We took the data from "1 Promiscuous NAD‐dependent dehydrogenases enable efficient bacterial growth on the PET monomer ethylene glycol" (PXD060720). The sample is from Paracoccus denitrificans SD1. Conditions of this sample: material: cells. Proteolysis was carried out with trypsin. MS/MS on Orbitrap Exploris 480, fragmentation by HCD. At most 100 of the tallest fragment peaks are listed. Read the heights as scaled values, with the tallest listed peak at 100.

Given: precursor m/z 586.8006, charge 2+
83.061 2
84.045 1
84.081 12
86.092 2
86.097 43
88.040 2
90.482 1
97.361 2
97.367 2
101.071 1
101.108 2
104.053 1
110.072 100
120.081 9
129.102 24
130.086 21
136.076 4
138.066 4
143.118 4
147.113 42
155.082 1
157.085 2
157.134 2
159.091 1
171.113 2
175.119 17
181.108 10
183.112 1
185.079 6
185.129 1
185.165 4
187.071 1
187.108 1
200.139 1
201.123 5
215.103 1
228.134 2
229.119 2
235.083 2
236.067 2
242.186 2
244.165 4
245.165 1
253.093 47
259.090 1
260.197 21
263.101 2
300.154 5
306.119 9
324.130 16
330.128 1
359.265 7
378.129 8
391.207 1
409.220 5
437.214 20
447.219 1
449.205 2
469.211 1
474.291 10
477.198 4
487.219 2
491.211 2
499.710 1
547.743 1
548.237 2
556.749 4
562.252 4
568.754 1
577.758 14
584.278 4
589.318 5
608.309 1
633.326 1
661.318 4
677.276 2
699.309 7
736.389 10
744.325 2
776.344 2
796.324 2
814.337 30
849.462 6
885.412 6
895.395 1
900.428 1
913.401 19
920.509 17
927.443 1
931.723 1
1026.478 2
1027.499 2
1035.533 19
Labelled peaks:
mz,ion
110.072,imm. H
253.093,b(2)
86.097,imm. L/I
147.113,y(1)
814.337,b(7)
129.102,y(1)-H2O
130.086,y(1)-NH3
260.197,y(2)
437.214,b(4)
913.401,b(8)
1035.533,y(9)
920.509,y(8)
324.130,b(3)
84.081,imm. K-NH3
474.291,y(4)
736.389,y(6)
120.081,imm. F
306.119,b(3)-H2O
378.129,int FDD
699.309,b(6)
359.265,y(3)
885.412,a(8)
409.220,a(4)
300.154,int DAI
589.318,y(5)
584.278,b(5)
477.198,int FDDV
796.324,b(7)-H2O
235.083,b(2)-H2O
88.040,imm. D
101.108,imm. K
242.186,y(2)-H2O
491.211,int IFDD
157.134,int AI-CO
263.101,int FD
215.103,int DV
895.395,b(8)-H2O
187.071,int DA
185.129,int AI
187.108,int DV-CO
330.128,int DDV
Putative IDs:
1. HDAIFDDVLK - 0.99
Formula: C53H81N13O17
Backbone bonds with an ion: 9 of 9
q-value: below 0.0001
Protein: ParB-like partition protein (Pden_5036, A1BC52)
Organism: Paracoccus denitrificans
Order taken from the database: none